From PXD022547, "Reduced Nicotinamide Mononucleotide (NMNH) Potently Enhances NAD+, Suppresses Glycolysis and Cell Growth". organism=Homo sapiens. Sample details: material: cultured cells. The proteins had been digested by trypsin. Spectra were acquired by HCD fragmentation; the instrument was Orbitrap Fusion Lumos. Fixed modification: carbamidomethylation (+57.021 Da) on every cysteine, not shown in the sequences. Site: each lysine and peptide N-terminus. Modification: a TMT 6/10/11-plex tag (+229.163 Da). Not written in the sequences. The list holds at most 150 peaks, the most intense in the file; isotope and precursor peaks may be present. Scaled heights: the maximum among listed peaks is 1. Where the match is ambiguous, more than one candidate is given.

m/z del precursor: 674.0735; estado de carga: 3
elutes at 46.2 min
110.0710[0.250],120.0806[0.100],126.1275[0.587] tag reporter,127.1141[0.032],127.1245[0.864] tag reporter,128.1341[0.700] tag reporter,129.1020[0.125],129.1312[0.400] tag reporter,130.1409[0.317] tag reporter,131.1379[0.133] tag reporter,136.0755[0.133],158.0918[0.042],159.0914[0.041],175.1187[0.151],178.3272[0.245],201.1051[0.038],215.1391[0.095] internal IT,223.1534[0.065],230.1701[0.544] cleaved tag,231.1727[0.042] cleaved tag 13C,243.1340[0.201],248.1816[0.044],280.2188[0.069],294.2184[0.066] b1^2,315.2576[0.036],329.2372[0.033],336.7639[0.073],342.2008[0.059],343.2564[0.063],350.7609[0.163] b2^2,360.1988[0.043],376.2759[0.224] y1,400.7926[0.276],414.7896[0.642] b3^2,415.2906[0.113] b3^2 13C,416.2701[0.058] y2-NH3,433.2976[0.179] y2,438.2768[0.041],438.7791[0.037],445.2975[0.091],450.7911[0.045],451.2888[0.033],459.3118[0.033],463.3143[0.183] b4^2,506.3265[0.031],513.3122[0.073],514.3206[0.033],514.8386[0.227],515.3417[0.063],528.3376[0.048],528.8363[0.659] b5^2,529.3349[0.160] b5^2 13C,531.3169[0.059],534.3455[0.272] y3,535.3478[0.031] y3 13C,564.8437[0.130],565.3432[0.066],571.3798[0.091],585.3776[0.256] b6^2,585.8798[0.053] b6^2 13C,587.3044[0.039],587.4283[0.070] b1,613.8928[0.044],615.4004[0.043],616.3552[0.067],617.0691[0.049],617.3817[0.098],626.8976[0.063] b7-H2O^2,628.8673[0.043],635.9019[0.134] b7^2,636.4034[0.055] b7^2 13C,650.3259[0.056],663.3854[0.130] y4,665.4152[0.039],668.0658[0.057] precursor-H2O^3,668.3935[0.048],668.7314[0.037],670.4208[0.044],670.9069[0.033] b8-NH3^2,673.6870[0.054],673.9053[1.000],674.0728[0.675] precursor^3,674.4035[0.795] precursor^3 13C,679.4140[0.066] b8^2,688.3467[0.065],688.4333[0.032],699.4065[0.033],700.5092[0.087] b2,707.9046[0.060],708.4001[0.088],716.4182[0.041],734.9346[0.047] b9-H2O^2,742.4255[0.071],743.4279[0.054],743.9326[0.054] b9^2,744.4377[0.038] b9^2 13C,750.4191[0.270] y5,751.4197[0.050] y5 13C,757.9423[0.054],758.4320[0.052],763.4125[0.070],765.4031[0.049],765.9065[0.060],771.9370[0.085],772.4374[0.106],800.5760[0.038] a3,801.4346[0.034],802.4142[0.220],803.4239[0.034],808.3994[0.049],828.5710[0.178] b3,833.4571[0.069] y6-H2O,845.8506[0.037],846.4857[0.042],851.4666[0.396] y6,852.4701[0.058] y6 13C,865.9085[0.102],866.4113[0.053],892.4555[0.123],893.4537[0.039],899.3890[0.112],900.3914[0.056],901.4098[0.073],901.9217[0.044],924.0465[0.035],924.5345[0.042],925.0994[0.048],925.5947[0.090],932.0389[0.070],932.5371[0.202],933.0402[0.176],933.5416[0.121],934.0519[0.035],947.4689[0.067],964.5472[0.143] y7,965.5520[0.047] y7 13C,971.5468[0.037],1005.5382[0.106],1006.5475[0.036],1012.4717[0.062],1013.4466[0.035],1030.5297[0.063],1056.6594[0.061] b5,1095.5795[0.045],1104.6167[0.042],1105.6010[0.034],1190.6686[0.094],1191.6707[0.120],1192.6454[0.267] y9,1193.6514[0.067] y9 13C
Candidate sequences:
1) KLQPMITSETGK (0.99)
Modifications: only the fixed ones
Chemical formula: C81[13C]12H161N18[15N]3O25S
Precursor error: -1.0 ppm
Share of listed intensity explained: 56%
Backbone bonds with an ion: 11 of 11
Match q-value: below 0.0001
Taxon: Homo sapiens